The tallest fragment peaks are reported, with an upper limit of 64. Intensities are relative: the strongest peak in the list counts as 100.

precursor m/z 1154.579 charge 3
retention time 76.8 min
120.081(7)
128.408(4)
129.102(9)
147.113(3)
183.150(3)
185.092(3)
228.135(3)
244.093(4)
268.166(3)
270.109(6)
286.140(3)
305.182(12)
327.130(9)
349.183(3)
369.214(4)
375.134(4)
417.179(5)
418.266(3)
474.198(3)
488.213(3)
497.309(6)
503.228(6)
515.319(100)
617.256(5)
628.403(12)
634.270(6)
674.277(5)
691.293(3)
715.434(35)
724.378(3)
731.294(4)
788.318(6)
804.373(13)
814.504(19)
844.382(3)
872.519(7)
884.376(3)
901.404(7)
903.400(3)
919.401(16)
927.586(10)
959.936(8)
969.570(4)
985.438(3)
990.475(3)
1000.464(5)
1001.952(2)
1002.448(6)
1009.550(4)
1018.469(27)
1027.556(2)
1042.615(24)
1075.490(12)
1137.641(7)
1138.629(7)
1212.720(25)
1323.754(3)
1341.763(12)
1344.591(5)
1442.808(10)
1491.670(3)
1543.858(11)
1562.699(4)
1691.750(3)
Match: KMQDMGLDVGPGDFAENLTTEGIDLVSLPLGTK - firm
Observed mass: 3460.715 Da
Ions assigned: 515.32 is y5 | 715.43 is y7 | 1018.47 is b9 | 1212.72 is y12 | 1042.62 is y10 | 814.50 is y8 | 919.40 is b8 | 804.37 is b7 | 1075.49 is b10 | 628.40 is y6 | 305.18 is y3 | 1341.76 is y13 | 1543.86 is y15 | 1442.81 is y14 | 927.59 is y9 | 129.10 is y1-18 | 327.13 is int(GPGD) | 959.94 is b18(2+) | 120.08 is F immonium | 497.31 is y5-18 | 1002.45 is b19-17(2+) M+1 | 634.27 is b5 | 503.23 is b4 | 270.11 is int(PGD) | 1344.59 is b13 | 1000.46 is b9-18 | 617.26 is int(PGDFAE) | 417.18 is int(DMGL) | 369.21 is int(PLGT) | 244.09 is int(QD) | 1562.70 is b15 | 375.13 is int(MQD) | 990.48 is a9 | 286.14 is int(GLD) | 903.40 is b17(2+) | 418.27 is y4 | 268.17 is int(PLG) | 147.11 is y1 | 1691.75 is b16 | 1323.75 is y13-18 | 488.21 is int(PGDFA) | 691.29 is b6 | 228.14 is int(NL) | 1491.67 is b14 | 1001.95 is b19-17(2+)

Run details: The peptides come from proteins digested with trypsin. The instrument in this experiment was Orbitrap Exploris 480; ions were fragmented by HCD.